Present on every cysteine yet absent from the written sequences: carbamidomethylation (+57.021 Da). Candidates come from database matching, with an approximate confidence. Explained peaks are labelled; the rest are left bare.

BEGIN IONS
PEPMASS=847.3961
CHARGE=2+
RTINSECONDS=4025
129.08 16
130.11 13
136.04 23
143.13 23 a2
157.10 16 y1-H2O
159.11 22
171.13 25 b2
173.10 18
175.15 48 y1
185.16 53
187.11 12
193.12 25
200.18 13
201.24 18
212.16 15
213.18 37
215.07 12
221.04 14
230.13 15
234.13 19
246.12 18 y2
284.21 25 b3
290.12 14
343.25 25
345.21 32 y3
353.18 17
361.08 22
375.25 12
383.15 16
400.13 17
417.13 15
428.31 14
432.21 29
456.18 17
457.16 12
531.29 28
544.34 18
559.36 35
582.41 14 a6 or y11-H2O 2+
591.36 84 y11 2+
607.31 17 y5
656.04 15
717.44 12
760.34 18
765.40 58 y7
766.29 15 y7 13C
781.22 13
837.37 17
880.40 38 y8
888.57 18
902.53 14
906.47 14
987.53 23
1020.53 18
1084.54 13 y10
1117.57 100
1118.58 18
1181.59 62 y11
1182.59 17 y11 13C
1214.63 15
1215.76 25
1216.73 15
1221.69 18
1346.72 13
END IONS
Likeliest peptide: GLINDPGM[+15.9949]DGTFDVAR
Match probability: 99%
PTMs: oxidation on M8; Monoisotopic mass: 1692.7777 Da; Explained intensity: 34%; Cleavages seen: 10 of 15; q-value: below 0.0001; From protein: Phospho-2-dehydro-3-deoxyheptonate aldolase (MSMEI_2729, I7G0N8); Species: Mycolicibacterium smegmatis; Precursor neutral mass: 1692.778 Da; Order not shown by the fragments: G1-L2, N4-D5, G7-M8, G10-T11, F12-D13

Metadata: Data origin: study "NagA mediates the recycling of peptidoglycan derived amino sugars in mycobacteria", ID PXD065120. The sample comes from Mycolicibacterium smegmatis. The sample: material: whole cells; medium: Middlebrook 7H9; time: mid-exponential phase (OD600 0.8); genotype: wild type. Digestion of the proteins employed trypsin. Analysis was carried out on Orbitrap Fusion. Fragments were measured at unit resolution, so match them within 0.5 m/z.